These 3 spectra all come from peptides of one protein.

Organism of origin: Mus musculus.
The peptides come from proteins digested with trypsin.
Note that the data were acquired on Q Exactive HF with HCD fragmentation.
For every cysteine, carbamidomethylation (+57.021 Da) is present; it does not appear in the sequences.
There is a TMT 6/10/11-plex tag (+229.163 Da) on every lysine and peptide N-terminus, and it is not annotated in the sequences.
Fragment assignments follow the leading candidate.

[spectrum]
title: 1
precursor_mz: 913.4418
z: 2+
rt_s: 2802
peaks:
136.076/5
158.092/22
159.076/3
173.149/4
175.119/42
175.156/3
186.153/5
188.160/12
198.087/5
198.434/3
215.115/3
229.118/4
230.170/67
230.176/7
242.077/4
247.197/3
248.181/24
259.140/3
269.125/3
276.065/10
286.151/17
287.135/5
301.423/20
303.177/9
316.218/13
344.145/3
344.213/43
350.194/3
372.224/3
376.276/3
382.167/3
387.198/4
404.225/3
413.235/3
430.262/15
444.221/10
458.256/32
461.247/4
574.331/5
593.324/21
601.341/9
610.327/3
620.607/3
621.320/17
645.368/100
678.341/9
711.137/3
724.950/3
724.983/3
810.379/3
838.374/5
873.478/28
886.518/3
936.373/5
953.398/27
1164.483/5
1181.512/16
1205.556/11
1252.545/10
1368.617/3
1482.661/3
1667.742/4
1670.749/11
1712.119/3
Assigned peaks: imm. Y at 136.076 | y1-NH3 at 158.092 | GT internal at 159.076 | y1 at 175.119 | DL internal at 229.118 | tag ion at 230.170 | CD internal at 276.065 | y3-NH3 at 286.151 | GTGA internal at 287.135 | y3 at 303.177 | a1 at 316.218 | DLD internal at 344.145 | b1 at 344.213 | y4-NH3 at 387.198 | y4 at 404.225 | a2 at 430.262 | y5-NH3 at 444.221 | b2 at 458.256 | y5 at 461.247 | y6 at 574.331 | a3 at 593.324 | b3 at 621.320 | y7 at 645.368 | b4 at 678.341 | a5 at 810.379 | b5 at 838.374 | y9 at 873.478 | b6-NH3 at 936.373 | b6 at 953.398 | b8-NH3 at 1164.483 | b8 at 1181.512 | y12 at 1205.556 | b9 at 1252.545 | y13 at 1368.617 | y14 at 1482.661
Proposed peptide: NNYGCDLDALGTGAR
Posterior probability: 99%

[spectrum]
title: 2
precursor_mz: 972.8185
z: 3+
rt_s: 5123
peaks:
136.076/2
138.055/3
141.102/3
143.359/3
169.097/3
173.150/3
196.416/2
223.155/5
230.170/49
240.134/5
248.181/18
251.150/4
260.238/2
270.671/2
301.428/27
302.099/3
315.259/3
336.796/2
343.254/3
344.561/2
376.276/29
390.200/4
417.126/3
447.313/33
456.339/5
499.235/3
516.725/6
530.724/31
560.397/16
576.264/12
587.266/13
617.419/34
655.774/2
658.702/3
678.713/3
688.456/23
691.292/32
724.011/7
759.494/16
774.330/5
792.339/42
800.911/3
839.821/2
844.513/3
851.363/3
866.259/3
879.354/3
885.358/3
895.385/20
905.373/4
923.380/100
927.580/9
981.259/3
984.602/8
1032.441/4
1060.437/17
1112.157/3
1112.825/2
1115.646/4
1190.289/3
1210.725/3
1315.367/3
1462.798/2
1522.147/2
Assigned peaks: PA-CO internal at 141.102 | PA internal at 169.097 | HI-CO internal at 223.155 | tag ion at 230.170 | PAA internal at 240.134 | HI internal at 251.150 | ADD internal at 302.099 | y1 at 376.276 | b1 at 390.200 | DGED internal at 417.126 | y2 at 447.313 | b7^2+ at 530.724 | y3 at 560.397 | b3 at 576.264 | b8^2+ at 587.266 | y4 at 617.419 | y5 at 688.456 | b4 at 691.292 | y6 at 759.494 | b5-H2O at 774.330 | b5 at 792.339 | a6 at 895.385 | b6-H2O at 905.373 | b6 at 923.380 | y8 at 927.580 | y9 at 984.602 | a7 at 1032.441 | b7 at 1060.437 | y10 at 1115.646
Proposed peptide: CADDTMHILVDGEDMGPAAAGIAK
Posterior probability: 99%

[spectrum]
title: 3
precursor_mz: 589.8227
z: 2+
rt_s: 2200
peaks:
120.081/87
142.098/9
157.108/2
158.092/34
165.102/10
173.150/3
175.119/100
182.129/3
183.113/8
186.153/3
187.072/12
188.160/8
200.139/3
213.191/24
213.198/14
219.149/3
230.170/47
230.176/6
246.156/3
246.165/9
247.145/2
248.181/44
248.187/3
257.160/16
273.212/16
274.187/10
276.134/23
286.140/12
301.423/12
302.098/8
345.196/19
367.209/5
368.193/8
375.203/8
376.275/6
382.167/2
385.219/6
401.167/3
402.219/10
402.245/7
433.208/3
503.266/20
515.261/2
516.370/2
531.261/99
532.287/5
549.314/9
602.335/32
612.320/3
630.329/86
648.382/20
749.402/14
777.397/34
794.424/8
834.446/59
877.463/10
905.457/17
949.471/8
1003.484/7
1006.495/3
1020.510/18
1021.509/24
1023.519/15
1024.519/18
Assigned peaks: imm. F at 120.081 | y1-H2O at 157.108 | y1-NH3 at 158.092 | y1 at 175.119 | GE internal at 187.072 | VF-CO internal at 219.149 | tag ion at 230.170 | VF internal at 247.145 | y2-NH3 at 257.160 | y2 at 274.187 | FQ internal at 276.134 | GEV internal at 286.140 | b1 at 345.196 | VFQ internal at 375.203 | y3-NH3 at 385.219 | b2 at 402.219 | y3 at 402.245 | GEVF internal at 433.208 | a3 at 503.266 | b3 at 531.261 | y4-NH3 at 532.287 | y4 at 549.314 | a4 at 602.335 | b4-H2O at 612.320 | b4 at 630.329 | y5 at 648.382 | a5 at 749.402 | b5 at 777.397 | y7 at 834.446 | a6 at 877.463 | b6 at 905.457
Proposed peptide: DGEVFQVR
Posterior probability: 99%

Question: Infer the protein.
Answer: Neuralized-like protein 4 (Neurl4, Q5NCX5).